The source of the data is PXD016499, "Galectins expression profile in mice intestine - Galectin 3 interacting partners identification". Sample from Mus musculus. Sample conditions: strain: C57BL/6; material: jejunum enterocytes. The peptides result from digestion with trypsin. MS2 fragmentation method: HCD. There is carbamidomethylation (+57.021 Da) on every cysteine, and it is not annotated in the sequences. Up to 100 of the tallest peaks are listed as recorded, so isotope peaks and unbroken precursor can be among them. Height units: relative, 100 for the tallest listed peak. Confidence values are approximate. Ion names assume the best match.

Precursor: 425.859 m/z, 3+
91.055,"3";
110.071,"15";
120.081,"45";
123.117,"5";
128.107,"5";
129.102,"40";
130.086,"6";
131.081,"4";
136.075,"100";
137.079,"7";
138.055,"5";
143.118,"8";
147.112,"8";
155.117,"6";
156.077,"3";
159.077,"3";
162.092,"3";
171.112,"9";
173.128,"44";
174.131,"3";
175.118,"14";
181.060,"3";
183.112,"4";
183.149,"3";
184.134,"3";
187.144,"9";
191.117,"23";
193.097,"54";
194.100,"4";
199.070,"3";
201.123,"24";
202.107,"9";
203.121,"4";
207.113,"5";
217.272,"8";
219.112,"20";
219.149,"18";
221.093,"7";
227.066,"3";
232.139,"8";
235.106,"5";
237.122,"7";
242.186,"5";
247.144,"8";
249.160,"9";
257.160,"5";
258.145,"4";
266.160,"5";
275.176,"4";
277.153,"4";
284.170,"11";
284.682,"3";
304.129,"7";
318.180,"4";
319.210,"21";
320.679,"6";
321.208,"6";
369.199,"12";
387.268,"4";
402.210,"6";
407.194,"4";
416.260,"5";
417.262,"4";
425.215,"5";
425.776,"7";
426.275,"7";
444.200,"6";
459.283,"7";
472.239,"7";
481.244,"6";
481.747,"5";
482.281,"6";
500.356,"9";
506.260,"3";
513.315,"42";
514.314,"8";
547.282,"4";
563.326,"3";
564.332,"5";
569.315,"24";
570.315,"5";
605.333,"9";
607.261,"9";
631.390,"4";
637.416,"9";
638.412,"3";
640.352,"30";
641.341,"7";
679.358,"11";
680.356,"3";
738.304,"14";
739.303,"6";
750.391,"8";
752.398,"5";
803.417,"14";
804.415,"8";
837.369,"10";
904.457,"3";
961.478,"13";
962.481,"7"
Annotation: y(1) +K at 147.112; y(2) +H at 284.170; y(3) +C at 444.200; y(4) +Y at 607.261; y(5) +M at 738.304; y(6) +V at 837.369; b(2) +GY at 221.093; y(1)-H2O at 129.102; y(1)-NH3 at 130.086; y(2)-H2O at 266.160; a(2) at 193.097; AFV internal at 318.180; YAFV internal at 481.244; imm(H) at 110.071; imm(F) at 120.081; imm(Y) at 136.075; imm(Y) isotope at 137.079; a(2) isotope at 194.100; y(5) isotope at 739.303
Match: GYAFVMYCHK
Estimated confidence: near certain, 99%
PTMs: only the fixed ones | Molecular formula: C59H82N14O14S2 | Calculated mass: 1274.5576 Da | Explained intensity: 35% | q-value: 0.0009 | Protein's organism: Mus musculus | Order not fixed by the main ion series: G1-Y2, A3-F4
Further peaks fit a co-eluting peptide: LSLGTYASLHGR (3+), giving y(1) at 175.118; b(2) at 201.123; y(2) at 232.139; y(3) at 369.199; y(4) at 482.281; y(5) at 569.315; y(6) at 640.352; y(7) at 803.417; y(8) at 904.457; y(9) at 961.478